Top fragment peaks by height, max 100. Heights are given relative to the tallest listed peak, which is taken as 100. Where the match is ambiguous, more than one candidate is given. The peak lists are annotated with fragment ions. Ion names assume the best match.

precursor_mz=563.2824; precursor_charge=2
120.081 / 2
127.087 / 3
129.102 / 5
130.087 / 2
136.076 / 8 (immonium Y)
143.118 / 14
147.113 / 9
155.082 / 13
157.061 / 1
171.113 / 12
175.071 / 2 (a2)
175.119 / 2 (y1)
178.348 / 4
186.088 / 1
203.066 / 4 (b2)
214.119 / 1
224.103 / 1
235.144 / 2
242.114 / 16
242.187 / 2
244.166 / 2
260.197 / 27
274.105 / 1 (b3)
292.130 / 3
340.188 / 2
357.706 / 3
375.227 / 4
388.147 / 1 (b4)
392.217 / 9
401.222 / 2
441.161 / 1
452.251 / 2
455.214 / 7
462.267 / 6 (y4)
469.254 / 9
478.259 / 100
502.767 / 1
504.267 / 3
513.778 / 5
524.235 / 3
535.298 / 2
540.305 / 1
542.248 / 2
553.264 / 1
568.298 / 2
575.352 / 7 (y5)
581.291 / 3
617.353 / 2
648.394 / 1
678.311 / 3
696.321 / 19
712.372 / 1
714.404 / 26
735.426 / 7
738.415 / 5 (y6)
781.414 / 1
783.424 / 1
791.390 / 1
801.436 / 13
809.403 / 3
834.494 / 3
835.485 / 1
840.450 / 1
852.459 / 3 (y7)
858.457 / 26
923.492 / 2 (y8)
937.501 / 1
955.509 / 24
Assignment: SDANYLSSLR [highly likely]
Mods: none; Chemical formula: C47H76N14O18; Monoisotopic mass: 1124.5462 Da; Error: +3.6 ppm; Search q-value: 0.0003; Neutral mass: 1124.550 Da; Order not fixed by the main ion series: S1-D2, S7-L9
Another precursor seems to contribute: VAPGSPLEDIK, charge 2, m/z 563.31; its peaks: 147.11 is y1, 171.11 is b2, 260.20 is y2, 375.23 is y3, 504.27 is y4, 617.35 is y5, 714.40 is y6, 801.44 is y7, 858.46 is y8, 955.51 is y9

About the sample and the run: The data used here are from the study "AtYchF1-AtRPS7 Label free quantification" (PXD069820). Sample source (organism): Arabidopsis thaliana. Experimental condition: material: whole seedlings; time: 11 days old. Protease for the digest: trypsin. The peptide ions were fragmented by HCD; the mass spectrometer was Orbitrap Fusion Lumos.